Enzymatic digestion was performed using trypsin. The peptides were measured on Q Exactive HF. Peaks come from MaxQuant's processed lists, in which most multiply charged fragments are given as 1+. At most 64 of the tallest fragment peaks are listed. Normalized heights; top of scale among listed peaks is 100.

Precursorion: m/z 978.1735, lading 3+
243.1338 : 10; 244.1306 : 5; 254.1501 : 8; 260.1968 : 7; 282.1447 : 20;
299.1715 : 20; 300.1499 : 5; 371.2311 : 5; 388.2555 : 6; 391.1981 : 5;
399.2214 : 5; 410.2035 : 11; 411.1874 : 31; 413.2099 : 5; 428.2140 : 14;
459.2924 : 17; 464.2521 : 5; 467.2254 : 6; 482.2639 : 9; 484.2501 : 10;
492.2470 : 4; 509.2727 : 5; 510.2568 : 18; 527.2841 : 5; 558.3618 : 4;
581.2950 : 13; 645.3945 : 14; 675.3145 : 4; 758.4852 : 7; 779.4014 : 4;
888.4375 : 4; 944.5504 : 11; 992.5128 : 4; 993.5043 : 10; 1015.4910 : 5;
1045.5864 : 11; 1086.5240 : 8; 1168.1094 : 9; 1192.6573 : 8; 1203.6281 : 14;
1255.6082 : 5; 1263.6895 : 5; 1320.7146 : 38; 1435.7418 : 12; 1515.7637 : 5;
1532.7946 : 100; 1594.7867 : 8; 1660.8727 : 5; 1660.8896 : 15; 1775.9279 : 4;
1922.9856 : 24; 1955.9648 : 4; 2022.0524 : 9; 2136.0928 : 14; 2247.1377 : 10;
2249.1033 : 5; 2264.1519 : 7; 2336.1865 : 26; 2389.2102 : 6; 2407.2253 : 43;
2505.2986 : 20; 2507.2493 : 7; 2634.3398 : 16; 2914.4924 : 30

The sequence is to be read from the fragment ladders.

A precursor at m/z 978.1735 with charge 3+ means a neutral mass of 2931.499 Da.

From a start of water plus a proton (19.018), the y ions read from the C-terminal end:
y2 260.1968: +241.1790 = maybe K + L/I; order not shown
y3 388.2555: +128.0587 = Q
y4 459.2924: +71.0369 = A
y5 558.3618: +99.0694 = V
y6 645.3945: +87.0327 = S
y(n) 1045.5864: +400.1919 = a gap, left open
y(n) 1192.6573: +147.0709 = F
y(n) 1263.6895: +71.0322 = A
y(n) 1320.7146: +57.0251 = G
y(n) 1435.7418: +115.0272 = a mass that would fit D
y(n) 1532.7946: +97.0528 = P
y(n) 1660.8896: +128.0950 = K
y(n) 1775.9279: +115.0383 = D
y(n) 1922.9856: +147.0577 = F
y(n) 2022.0524: +99.0668 = V
y(n) 2136.0928: +114.0404 = N
y(n) 2264.1519: +128.0591 = Q
y(n) 2505.2986: +241.1467 = maybe L/I + Q; order not shown
y(n) 2634.3398: +129.0412 = E
From: last y ion; to: whole peptide (MH+); difference: 298.17 = a gap, left open

b ladder, read from the N-terminal end, beginning with a proton (1.007):
b(n) 299.1715: +298.1642 = a gap, left open
b(n) 428.2140: +129.0425 = E
b(n) 527.2841: +99.0701 = V

From b 527.2841, y 2264.1519 and the neutral mass: 142.08 = a mass that would fit A + A

Combined: [298.1642]EV[142.08]QNVFDKP[115.0272]GAF[400.1919]SVAQ[241.1790]. These steps give only the mass of each gap.

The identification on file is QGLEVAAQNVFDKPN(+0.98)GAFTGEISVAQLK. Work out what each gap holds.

QGL weighs 298.164, for the gap of 298.1642.
AA weighs 142.074, for the gap of 142.08.
N(+0.98) weighs 115.027, for the gap of 115.0272.
TGEI weighs 400.196, for the gap of 400.1919.
LK weighs 241.179, for the gap of 241.1790.
Its calculated mass is 2931.498 Da, and the precursor gives 2931.499.

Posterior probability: 99%
What each peak is: internal-LE at 243.1338, internal-DK at 244.1306, y2 at 260.1968, b3-NH3 at 282.1447, b3 at 299.1715, y3-NH3 at 371.2311, y3 at 388.2555, internal-FDK at 391.1981, internal-GLEV at 399.2214, b4-H2O at 410.2035, b4-NH3 at 411.1874, b4 at 428.2140, y4 at 459.2924, b5-H2O at 509.2727, b5-NH3 at 510.2568, b5 at 527.2841, y5 at 558.3618, b6-NH3 at 581.2950, y6 at 645.3945, b8-H2O at 779.4014, b10-H2O at 992.5128, b10-NH3 at 993.5043, y10 at 1045.5864, y22^2 at 1168.1094, y11 at 1192.6573, y23^2 at 1203.6281, y12 at 1263.6895, y13 at 1320.7146, y14 at 1435.7418, y15-NH3 at 1515.7637, y15 at 1532.7946, b15-H2O at 1594.7867, y16 at 1660.8896, y17 at 1775.9279, y18 at 1922.9856, y19 at 2022.0524, y20 at 2136.0928, y21-NH3 at 2247.1377, y21 at 2264.1519, y23-NH3 at 2389.2102, y24 at 2505.2986, y25 at 2634.3398